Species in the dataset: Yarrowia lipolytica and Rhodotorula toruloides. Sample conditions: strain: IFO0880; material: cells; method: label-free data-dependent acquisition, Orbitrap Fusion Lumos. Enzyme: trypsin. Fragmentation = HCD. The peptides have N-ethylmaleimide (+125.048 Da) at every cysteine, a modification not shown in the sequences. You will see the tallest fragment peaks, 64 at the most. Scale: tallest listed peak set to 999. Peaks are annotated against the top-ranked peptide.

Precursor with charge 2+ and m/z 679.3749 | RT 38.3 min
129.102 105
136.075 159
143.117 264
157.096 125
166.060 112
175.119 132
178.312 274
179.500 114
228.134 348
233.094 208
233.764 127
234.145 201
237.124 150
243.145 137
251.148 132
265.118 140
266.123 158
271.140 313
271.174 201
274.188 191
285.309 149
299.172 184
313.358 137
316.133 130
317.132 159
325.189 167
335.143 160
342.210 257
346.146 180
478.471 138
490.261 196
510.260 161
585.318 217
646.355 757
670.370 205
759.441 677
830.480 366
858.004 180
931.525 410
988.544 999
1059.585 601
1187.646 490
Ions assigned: y2 234.145; y5 490.261; y7 646.355; y8 759.441; y9 830.480; y10 931.525; y11 988.544; y12 1059.585; y14 1187.646; b3 228.134; b4 299.172; y1-H2O 129.102; y14-H2O 2+ 585.318; b7-H2O 510.260; a2 143.117; prec-H2O 2+ 670.370; internal VG 157.096; internal GVN 271.140
Call: AVGAAGTALGVNAASK - 99%
PTMs: none
Chemical formula: C57H100N18O20
Calculated monoisotopic mass: 1356.7361 Da
Bond coverage: 10 of 15
Neutral mass: 1356.735 Da